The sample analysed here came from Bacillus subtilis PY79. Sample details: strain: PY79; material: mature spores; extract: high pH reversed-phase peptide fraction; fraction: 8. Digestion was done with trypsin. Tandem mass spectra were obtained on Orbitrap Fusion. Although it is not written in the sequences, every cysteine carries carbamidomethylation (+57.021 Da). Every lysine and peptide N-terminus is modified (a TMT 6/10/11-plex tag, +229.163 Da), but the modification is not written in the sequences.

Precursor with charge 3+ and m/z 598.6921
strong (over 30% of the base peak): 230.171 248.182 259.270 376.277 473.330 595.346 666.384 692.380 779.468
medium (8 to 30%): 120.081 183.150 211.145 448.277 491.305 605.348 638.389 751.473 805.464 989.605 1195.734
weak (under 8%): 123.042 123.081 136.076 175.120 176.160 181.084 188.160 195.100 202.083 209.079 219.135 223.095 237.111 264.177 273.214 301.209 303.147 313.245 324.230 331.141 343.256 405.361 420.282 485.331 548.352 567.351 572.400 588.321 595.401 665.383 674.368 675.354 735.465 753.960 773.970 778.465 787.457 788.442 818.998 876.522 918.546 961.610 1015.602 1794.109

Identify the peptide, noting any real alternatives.
AFFALPLLSNDK, confident

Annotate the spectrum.
b4 = 666.384; b5 = 779.468; y4 = 692.380; y1 = 376.277; b3 = 595.346; cleaved tag = 230.171; y5 = 805.464; y3 = 605.348; LP-28 internal = 183.150; y2 = 491.305; LP internal = 211.145; b2 = 448.277; b7 = 989.605; a5 = 751.473; imm. F = 120.081; a4 = 638.389; a3 = 567.351; b1 = 301.209; y7 = 1015.602; y4-17 = 675.354; y6 = 918.546; a7 = 961.610; y5-17 = 788.442; y10-17^2 = 665.383; y4-18 = 674.368; y3-17 = 588.321; b6 = 876.522; LPL internal = 324.230; y5-18 = 787.457; SN internal = 202.083; a1 = 273.214; a2 = 420.282

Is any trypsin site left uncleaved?
No.